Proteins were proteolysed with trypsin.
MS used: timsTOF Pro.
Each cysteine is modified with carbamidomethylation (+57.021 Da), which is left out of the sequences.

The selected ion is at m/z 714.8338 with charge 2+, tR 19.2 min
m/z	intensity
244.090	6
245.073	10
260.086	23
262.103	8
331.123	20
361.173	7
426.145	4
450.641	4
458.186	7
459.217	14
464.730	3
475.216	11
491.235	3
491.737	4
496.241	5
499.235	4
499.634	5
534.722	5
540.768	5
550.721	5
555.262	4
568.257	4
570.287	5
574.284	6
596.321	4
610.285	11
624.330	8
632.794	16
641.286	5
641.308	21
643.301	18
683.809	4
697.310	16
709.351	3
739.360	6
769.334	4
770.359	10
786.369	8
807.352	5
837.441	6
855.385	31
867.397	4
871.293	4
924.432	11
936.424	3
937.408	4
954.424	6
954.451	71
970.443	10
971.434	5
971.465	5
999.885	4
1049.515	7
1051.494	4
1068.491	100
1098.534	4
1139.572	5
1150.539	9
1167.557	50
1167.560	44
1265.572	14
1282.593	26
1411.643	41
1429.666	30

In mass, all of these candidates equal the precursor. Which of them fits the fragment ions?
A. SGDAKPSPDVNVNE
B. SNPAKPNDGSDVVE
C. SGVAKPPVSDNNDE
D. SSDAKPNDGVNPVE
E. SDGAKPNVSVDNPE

A
The b and y ions that match come to 16 for A, 2 for B, 1 for C, 4 for D and 6 for E.

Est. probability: 99%
Explained peaks: [(262.103, "y2+"), (361.173, "y3+"), (475.216, "y4+"), (574.284, "y5+"), (786.369, "y7+"), (970.443, "y9+"), (1098.534, "y10+"), (260.086, "b3+"), (331.123, "b4+"), (459.217, "b5+"), (643.301, "b7+"), (855.385, "b9+"), (954.451, "b10+"), (1068.491, "b11+"), (1167.560, "b12+"), (641.308, "b13++"), (244.090, "y2-H2O+"), (245.073, "y2-NH3+"), (458.186, "y4-NH3+"), (769.334, "y7-NH3+"), (540.768, "y10-H2O++"), (936.424, "b10-H2O+"), (937.408, "b10-NH3+"), (1150.539, "b12-NH3+"), (632.794, "b13-NH3++"), (1139.572, "a12+"), (496.241, "int(PSPDV)"), (610.285, "int(PSPDVN)")]